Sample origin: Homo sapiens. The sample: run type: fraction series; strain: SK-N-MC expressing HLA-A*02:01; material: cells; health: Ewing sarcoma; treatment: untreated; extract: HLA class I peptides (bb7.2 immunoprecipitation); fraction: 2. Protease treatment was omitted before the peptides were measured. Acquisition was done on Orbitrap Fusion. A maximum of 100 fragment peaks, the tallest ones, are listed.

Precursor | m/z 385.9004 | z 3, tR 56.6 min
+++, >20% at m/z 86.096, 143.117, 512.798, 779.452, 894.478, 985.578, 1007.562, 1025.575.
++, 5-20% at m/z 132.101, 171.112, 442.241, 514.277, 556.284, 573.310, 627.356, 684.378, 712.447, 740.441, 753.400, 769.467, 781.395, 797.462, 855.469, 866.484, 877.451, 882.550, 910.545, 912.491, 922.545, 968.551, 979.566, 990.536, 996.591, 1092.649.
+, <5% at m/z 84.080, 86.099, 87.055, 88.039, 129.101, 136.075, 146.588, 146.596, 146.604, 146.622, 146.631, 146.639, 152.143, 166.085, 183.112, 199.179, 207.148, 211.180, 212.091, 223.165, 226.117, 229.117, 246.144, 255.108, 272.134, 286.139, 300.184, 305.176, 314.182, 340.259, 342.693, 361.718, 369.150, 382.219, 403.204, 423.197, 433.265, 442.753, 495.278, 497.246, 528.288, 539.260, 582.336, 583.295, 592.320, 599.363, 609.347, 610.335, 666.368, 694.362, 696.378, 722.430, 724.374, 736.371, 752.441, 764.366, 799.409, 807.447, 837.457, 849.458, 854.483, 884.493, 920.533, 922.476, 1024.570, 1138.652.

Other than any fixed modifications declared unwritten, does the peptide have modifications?
No.

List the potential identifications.
GLDRNKLINL
Chance of being right: 0.99

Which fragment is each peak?
84.080	imm(K-NH3)
86.096	imm(L/I)
87.055	imm(N)
88.039	imm(D)
132.101	y1
143.117	a2
171.112	b2
229.117	y2-NH3
246.144	y2
272.134	int DR
286.139	b3
342.693	b6²⁺
442.241	b4
512.798	b9²⁺
514.277	int DRNK
528.288	a5
539.260	b5-NH3
556.284	b5
666.368	b6-H2O
684.378	b6
769.467	a7
779.452	b7-H2O
797.462	b7
882.550	a8
910.545	b8
968.551	y8-NH3
985.578	y8
1007.562	b9-NH3

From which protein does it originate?
DNA excision repair protein ERCC-5 (ERCC5, P28715), residues 845 to 854.

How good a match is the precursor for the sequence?
Error in ppm: +1.9 (calculated m/z 385.8997).

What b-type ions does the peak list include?
b2, b3, b4, b5, b6, b7, b8 and b9.